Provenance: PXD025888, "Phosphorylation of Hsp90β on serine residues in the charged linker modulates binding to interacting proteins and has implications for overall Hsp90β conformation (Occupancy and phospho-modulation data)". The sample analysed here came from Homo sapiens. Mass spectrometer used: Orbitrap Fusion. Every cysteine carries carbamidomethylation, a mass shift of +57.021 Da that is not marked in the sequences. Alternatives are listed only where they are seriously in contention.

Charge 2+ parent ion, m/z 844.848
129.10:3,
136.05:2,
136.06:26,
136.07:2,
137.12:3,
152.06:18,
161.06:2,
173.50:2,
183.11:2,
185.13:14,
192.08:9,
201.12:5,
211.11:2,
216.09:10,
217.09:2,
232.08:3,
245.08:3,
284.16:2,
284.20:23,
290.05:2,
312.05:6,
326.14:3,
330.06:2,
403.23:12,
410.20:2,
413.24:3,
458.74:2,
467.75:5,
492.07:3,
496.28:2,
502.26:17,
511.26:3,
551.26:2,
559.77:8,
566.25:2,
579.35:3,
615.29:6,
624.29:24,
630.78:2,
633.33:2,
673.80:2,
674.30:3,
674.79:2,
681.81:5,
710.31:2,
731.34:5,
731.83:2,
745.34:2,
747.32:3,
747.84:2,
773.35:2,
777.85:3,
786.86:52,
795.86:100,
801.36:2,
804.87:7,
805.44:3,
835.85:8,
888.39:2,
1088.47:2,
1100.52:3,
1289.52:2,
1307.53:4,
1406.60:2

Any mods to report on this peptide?
Yes, phosphorylation on S6, a heavy SILAC label on R10 and a heavy SILAC label on R13.

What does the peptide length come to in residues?
13 residues long.

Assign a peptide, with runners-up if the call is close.
EVDEDS[+79.9663]EPER[+10.0083]EVR[+10.0083] (99%)

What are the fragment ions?
mz,ion
185.13,y1
201.12,a2
211.11,b2-H2O
245.08,internal DE
284.20,y2
326.14,b3-H2O
403.23,y6++
413.24,y3
458.74,y7-H2O++
467.75,y7++
502.26,y8-H3PO4++
559.77,y9-H3PO4++
579.35,y4
624.29,y10-H3PO4++
681.81,y11-H3PO4++
731.34,y12-H3PO4++
731.83,y12-H3PO4++ isotope
795.86,precursor-H3PO4++
805.44,y6
835.85,precursor-H2O++
1307.53,b11-H3PO4
1406.60,b12-H3PO4